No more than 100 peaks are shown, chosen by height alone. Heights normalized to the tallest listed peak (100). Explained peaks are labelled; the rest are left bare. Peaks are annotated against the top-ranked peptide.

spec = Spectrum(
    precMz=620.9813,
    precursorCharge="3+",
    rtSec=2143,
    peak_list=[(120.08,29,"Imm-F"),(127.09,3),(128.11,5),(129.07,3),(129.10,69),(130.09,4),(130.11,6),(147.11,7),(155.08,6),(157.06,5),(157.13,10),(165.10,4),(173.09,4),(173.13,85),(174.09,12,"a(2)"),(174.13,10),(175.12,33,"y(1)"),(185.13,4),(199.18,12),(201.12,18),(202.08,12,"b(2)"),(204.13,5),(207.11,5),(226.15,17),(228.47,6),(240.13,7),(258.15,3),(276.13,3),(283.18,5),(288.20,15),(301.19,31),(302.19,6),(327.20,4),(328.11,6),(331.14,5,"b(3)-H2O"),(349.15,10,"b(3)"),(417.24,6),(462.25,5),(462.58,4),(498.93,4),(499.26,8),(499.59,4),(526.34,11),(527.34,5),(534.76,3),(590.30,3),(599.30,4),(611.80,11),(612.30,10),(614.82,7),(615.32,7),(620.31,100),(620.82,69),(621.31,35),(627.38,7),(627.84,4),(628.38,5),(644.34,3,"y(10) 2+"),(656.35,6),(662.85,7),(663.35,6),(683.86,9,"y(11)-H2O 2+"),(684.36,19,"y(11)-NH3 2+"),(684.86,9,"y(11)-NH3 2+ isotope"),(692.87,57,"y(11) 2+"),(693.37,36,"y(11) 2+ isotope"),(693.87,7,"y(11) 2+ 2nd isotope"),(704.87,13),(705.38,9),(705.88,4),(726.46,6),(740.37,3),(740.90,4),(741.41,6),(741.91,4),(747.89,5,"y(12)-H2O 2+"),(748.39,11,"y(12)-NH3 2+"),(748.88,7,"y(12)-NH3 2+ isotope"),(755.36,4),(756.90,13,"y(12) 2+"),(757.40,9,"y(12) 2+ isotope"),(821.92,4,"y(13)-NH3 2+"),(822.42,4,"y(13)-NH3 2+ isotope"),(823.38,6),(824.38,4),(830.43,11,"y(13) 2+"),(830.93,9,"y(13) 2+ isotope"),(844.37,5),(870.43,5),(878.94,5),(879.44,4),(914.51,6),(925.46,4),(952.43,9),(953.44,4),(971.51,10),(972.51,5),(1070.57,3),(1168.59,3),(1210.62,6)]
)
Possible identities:
1) NSFQPVNSLREEERR	good, 90%
Modifications: none; Formula: C77H125N27O27; Explained intensity: 27%; Bonds covered: 5 of 14; Protein's organism: Homo sapiens; Residues whose order the peaks leave open: N1-S2, V6-R14
Probably mixed in: TVIIKEEEEDTAEKPGKEEDVVTPKPGK, charge 5, m/z 619.93; its peaks: y(1) 147.11, b(2) 201.12, y(2) 204.13, y(3) 301.19, y(5) 526.34, y(6) 627.38, y(7) 726.46

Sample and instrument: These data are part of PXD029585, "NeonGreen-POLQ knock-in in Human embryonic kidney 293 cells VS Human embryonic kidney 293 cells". The sample under study is from Homo sapiens. The digestion used trypsin. Instrument: Orbitrap Exploris 480, HCD.